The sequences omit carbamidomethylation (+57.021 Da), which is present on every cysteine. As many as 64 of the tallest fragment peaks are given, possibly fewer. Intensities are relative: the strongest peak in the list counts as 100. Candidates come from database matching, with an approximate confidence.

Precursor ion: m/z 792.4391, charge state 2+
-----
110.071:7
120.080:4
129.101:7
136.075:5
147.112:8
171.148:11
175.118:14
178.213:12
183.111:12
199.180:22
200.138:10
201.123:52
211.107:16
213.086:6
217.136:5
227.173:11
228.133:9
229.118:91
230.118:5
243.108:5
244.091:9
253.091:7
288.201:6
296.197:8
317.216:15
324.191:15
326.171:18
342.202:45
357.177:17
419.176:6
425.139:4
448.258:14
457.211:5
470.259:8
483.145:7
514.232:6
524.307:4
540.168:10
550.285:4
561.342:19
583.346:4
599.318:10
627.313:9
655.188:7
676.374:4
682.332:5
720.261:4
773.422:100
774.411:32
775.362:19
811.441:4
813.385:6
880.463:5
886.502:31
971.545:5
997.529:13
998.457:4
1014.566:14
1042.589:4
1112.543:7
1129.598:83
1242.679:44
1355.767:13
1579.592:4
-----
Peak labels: 147.11 y1 +K, 317.22 y3 +GL, 448.26 y4 +M, 561.34 y5 +L, 676.37 y6 +D, 773.42 y7 +P, 886.50 y8 +L, 1014.57 y9 +Q, 1129.60 y10 +D, 1242.68 y11 +I, 1355.77 y12 +I, 229.12 b2 +EV, 342.20 b3 +I, 811.44 b7, 129.10 y1-H2O, 997.53 y9-NH3, 211.11 b2-H2O, 324.19 b3-H2O, 201.12 a2, 199.18 II-CO internal, 213.09 PD internal, 227.17 II internal, 244.09 DQ internal, 326.17 LPD internal, 357.18 IDQ internal, 457.21 PDLM internal, 470.26 IIDQ internal, 514.23 PDLMG internal, 627.31 PDLMGL internal
Candidates: {"EVIIDQLPDLMGLK": "high, 99%"}
Precursor error: -0.2 ppm | Matched intensity: 72%

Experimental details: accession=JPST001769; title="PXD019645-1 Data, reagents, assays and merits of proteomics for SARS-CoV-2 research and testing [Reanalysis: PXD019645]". Proteins were proteolysed with trypsin. Acquisition instrument: Orbitrap Fusion Lumos.